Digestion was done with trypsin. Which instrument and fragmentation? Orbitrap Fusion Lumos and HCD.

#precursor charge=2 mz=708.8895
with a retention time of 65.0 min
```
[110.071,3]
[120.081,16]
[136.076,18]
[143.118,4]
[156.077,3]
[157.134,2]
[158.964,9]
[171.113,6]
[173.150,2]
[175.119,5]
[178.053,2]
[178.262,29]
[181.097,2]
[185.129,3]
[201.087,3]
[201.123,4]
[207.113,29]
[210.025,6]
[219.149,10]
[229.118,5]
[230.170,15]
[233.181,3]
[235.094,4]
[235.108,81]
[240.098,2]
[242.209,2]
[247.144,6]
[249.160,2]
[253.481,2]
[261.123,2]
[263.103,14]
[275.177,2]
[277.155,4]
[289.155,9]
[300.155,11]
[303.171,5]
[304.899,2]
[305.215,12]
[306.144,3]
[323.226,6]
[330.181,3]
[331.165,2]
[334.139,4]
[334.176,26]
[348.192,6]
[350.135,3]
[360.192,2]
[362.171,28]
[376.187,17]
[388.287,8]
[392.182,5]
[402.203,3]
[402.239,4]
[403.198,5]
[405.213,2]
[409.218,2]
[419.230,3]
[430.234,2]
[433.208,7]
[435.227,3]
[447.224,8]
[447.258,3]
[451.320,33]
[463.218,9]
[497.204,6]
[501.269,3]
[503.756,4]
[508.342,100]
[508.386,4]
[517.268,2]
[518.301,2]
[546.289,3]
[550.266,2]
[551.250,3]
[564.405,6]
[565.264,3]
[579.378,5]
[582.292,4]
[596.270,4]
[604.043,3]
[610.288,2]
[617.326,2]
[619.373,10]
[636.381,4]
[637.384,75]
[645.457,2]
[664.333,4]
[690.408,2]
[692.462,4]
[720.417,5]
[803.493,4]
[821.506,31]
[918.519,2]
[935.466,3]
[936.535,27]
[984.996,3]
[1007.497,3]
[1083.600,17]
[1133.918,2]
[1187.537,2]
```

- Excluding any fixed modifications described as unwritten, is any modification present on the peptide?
  Yes. On the peptide: a TMTpro tag on K10.

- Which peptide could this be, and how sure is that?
  YAVFDLAEGK[+304.2071] (prob. 0.99)

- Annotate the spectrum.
  451.320  y1
508.342  y2
637.384  y3
821.506  y5
936.535  y6
1083.600  y7
235.108  b2
334.176  b3
596.270  b5
619.373  y3-H2O
690.408  y4-H2O
803.493  y5-H2O
918.519  y6-H2O
207.113  a2
143.118  int. AV-CO
157.134  int. LA-CO
171.113  int. AV
185.129  int. LA
201.087  int. AE
201.123  int. DL-CO
219.149  int. VF-CO
229.118  int. DL
247.144  int. VF
263.103  int. FD
300.155  int. DLA
362.171  int. VFD
376.187  int. FDL
433.208  int. AVFD
447.224  int. FDLA
120.081  F immonium
136.076  Y immonium
305.215  tag ion

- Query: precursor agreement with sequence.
  Calc. m/z 708.8883, error +1.6 ppm.

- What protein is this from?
  Myomesin 2 (Myom2, Q14BI5), residues 570 to 579.

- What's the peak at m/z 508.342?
  The signal at m/z 508.342 is annotated y2: the last 2 residues (GK), charge 1+.

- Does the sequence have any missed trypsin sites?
  Missed sites: 0.